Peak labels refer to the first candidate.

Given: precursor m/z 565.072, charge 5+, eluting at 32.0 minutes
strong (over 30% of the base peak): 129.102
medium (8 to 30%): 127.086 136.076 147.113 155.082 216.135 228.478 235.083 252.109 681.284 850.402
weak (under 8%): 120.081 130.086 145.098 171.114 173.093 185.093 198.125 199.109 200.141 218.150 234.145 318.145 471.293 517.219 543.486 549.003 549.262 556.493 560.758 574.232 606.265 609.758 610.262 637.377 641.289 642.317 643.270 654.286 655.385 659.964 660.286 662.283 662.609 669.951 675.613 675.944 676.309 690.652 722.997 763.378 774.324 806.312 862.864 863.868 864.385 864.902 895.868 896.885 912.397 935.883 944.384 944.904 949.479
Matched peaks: 147.11 -> y1; 234.15 -> y2; 763.38 -> y7; 850.40 -> y8; 949.48 -> y9; 864.90 -> y16++; 690.65 -> y19+++; 723.00 -> y20+++; 173.09 -> b2; 471.29 -> b5; 655.39 -> b7; 129.10 -> y1-H2O; 130.09 -> y1-NH3; 155.08 -> b2-H2O; 637.38 -> b7-H2O; 145.10 -> a2; 216.14 -> a3
Rank 1: ATAKVPSPPDEHQEAENAVSSGNRDSK (high, 90%)
Elemental formula: C115H185N37O46
Intensity explained: 45%
Bonds covered: 10 of 26
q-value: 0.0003
Protein match: Nucleolar and spindle-associated protein 1 (NUSAP1, Q9BXS6)
Protein positions: 129-155
Species: Homo sapiens
Measured neutral mass: 2820.324 Da

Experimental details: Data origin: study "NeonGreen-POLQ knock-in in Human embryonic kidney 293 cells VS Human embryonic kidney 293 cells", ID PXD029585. The sample material stems from Homo sapiens. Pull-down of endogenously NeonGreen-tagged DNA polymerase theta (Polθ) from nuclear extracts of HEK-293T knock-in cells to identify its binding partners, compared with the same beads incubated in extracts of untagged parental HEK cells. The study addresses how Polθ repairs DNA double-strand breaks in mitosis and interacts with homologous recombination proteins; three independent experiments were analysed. Sample details: strain: HEK-293T; material: nuclear extract; extract: mNeonGreen-Trap immunoprecipitation. Proteolysis: trypsin. Acquisition: HCD on Orbitrap Exploris 480.